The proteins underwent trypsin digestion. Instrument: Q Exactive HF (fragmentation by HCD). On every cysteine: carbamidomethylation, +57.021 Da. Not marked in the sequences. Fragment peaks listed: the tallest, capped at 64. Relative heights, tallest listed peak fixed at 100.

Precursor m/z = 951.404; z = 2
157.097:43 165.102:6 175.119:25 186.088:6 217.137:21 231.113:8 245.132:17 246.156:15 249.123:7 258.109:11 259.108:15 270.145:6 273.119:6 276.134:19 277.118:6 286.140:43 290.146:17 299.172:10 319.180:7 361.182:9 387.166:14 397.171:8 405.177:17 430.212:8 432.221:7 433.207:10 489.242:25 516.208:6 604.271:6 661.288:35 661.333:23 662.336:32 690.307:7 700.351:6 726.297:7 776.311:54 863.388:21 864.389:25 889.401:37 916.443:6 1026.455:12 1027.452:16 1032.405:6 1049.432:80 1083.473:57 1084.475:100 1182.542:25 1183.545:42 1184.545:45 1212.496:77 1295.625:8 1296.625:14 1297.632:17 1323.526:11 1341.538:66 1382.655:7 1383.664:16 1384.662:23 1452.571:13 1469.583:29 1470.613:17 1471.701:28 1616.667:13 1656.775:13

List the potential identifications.
GVEFQEYCIDGDNEAR
Certainty: 99%
Lower-ranked matches: none

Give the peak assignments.
175.12 = y1, 246.16 = y2, 489.24 = y4, 604.27 = y5, 661.29 = y6, 776.31 = y7, 889.40 = y8, 1049.43 = y9, 1212.50 = y10, 1341.54 = y11, 1616.67 = y13, 157.10 = b2, 286.14 = b3, 433.21 = b4, 690.31 = b6, 1032.41 = y9-NH3, 1323.53 = y11-H2O, 1452.57 = y12-NH3, 726.30 = y12-H2O++, 249.12 = int EF-CO, 258.11 = int QE, 259.11 = int EF-H2O, 276.13 = int FQ, 277.12 = int EF, 387.17 = int EFQ-H2O, 405.18 = int EFQ

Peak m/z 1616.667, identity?
m/z 1616.667 is due to y13, that is, the last 13 residues (FQEYCIDGDNEAR), charge 1+.

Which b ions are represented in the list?
b2, b3, b4 and b6.

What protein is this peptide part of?
Probable glutaredoxin ssr2061 (ssr2061, P73492), residues 29 to 44.